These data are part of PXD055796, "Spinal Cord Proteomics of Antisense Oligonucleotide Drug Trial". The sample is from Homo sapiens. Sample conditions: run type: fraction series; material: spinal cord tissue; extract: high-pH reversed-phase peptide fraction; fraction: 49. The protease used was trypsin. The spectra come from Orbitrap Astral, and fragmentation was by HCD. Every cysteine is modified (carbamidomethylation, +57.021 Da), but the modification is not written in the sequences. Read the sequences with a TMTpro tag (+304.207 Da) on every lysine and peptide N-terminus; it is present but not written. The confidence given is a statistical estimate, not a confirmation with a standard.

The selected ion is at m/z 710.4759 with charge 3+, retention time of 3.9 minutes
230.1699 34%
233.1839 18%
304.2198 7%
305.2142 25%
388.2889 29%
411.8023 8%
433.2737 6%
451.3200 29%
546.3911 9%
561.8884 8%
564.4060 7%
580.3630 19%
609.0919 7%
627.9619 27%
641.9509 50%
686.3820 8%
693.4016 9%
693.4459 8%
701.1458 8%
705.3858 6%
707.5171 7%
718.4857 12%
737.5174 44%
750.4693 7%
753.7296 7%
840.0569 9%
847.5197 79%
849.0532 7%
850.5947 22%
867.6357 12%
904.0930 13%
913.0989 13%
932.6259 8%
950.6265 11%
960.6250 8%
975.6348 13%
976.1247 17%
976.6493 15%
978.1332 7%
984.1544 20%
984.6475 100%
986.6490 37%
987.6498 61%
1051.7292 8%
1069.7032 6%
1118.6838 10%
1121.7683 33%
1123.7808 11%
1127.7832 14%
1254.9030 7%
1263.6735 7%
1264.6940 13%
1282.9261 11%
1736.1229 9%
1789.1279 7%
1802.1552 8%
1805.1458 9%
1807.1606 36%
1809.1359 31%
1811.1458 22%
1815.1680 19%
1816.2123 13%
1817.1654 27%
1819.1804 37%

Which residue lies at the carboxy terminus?
Residue: lysine (K).

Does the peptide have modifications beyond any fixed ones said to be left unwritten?
No, none.

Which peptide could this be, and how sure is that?
1. KLKPGLEK 0.99

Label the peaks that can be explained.
* 451.32 = y1
* 580.36 = y2
* 693.45 = y3
* 750.47 = y4
* 847.52 = y5
* 737.52 = b1
* 850.59 = b2
* 641.95 = b3^2
* 840.06 = b7^2
* 1254.90 = a3
* 305.21 = tag ion

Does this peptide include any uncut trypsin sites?
1, after K1.

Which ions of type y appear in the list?
y1, y2, y3, y4 and y5.

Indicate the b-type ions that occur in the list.
b1, b2, b3 and b7.